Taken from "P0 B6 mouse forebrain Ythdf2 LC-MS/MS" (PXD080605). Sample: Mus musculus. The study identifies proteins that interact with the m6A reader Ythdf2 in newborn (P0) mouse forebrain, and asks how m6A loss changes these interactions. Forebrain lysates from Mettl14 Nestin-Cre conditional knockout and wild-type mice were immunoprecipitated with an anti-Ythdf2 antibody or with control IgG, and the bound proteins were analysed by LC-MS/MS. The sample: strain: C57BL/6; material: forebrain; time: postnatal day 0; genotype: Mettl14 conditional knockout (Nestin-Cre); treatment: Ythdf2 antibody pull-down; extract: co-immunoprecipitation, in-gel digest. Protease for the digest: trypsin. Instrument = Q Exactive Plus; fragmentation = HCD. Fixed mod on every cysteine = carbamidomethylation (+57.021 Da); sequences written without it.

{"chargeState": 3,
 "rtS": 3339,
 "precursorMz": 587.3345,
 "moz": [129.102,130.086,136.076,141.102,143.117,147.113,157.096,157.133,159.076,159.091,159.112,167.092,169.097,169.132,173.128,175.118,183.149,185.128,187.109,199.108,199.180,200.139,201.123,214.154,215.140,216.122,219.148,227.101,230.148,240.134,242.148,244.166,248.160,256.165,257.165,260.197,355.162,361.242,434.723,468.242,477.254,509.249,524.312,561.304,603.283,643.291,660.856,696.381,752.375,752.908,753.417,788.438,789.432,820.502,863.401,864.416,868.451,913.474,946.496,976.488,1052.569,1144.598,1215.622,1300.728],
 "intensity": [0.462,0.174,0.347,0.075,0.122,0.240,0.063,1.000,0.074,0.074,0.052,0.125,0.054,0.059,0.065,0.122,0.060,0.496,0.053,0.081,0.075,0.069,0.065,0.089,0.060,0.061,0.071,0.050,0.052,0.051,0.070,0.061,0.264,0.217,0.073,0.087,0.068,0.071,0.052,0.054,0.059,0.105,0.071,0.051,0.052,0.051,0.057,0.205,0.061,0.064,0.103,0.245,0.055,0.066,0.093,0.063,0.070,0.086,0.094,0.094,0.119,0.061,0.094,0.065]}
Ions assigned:
129.102: y1-H2O
130.086: y1-NH3
136.076: imm. Y
147.113: y1
157.133: a2
185.128: b2
215.140: int(IT)
230.148: y2-H2O
242.148: int(IAG)
248.160: y2
256.165: b3
361.242: y3
524.312: y4
660.856: y11²⁺
696.381: y12²⁺
752.908: y13²⁺
788.438: y14²⁺
976.488: y8-H2O
Ranked matches:
* AIAIAGRINCPVYITK, probability 99%
Modifications: only the fixed ones; Elemental formula: C79H134N22O21S; Theoretical neutral mass: 1758.9815 Da; Protein: Dihydropyrimidinase-related protein 1 (Crmp1, P97427); Location: 239-254; Species: Mus musculus; Precursor neutral mass: 1758.982 Da